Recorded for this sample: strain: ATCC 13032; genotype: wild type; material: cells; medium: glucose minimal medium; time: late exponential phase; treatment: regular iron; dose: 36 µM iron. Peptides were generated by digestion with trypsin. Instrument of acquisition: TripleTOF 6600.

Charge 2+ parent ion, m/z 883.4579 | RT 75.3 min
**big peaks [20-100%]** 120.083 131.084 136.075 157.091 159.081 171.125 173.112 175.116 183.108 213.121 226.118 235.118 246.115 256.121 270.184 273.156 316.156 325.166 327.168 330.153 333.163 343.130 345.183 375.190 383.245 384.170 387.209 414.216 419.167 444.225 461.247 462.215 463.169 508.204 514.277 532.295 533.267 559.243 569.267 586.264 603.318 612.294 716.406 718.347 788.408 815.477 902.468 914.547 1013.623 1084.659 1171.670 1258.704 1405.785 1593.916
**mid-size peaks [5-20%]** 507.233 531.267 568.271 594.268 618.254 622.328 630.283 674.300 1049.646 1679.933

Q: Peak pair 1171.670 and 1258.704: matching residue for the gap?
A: The separation is 87.034, consistent with serine (S) at residue mass 87.032.

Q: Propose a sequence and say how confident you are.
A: SASDFSSAVVVLAAGAGTR - confident, 99%

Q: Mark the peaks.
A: imm(F) (120.083), a2 (131.084), y1 (175.116), int(AVV) (270.184), y3-17 (316.156), b4-18 (343.130), y5-17 (444.225), y5 (461.247), b5 (508.204), y6-18 (514.277), y7 (603.318), y8 (716.406), y9 (815.477), y10 (914.547), y11 (1013.623), y12 (1084.659), y13 (1171.670), y14 (1258.704), y15 (1405.785)

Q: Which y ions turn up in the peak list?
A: y1, y5, y7, y8, y9, y10, y11, y12, y13, y14 and y15.

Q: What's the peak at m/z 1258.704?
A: m/z 1258.704 represents y14, namely the last 14 residues (SSAVVVLAAGAGTR), charge 1+.